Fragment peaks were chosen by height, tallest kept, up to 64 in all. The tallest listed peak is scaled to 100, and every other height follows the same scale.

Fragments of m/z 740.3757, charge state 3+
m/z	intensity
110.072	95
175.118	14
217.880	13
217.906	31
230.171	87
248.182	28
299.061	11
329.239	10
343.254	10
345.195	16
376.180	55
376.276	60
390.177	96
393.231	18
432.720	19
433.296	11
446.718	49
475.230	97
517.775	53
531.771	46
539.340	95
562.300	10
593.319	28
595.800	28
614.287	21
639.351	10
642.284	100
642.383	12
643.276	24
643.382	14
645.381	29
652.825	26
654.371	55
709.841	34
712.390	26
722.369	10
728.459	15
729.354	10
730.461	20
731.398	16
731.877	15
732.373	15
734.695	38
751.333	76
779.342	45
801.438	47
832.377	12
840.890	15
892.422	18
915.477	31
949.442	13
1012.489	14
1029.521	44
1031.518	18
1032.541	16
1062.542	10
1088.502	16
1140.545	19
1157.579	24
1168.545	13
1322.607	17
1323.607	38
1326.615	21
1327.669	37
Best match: (tmt)-DC(cam)HHLGIQNNFDYK(tmt) 0.99
PTMs: a TMT 6/10/11-plex tag on the N-terminus, carbamidomethylation on C2 and a TMT 6/10/11-plex tag on K14; Molecular formula: C92[13C]8H149N25[15N]2O28S; Monoisotopic mass: 2218.0995 Da; Error: +2.6 ppm; Matched intensity: 63%; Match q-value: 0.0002; Protein's organism: Rattus norvegicus; Order taken from the database: C2-H3
Peak identities: {"imm. H": 110.072, "tag ion": 230.171, "b1": 345.195, "y1": 376.276, "b4^2": 390.177, "b5^2": 446.718, "b6^2": 475.230, "b7^2": 531.771, "y2": 539.340, "b8^2": 595.800, "a3": 614.287, "b3": 642.284, "b9^2": 652.825, "y3": 654.371, "b10^2": 709.841, "precursor-NH3^3": 734.695, "b4": 779.342, "y4": 801.438, "b12-NH3^2": 832.377, "b12^2": 840.890, "b5": 892.422, "y5": 915.477, "b6": 949.442, "y6-NH3": 1012.489, "y6": 1029.521, "b7": 1062.542, "y7-NH3": 1140.545, "y7": 1157.579, "y9": 1327.669}

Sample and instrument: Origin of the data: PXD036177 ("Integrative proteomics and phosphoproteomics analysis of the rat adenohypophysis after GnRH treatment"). The sample analysed here came from Rattus norvegicus. Sample conditions: material: adenohypophysis; multiplexed conditions: negative control and GnRH (gonadorelin) treated. The peptides result from digestion with trypsin. Instrument and fragmentation method: Q Exactive HF, HCD.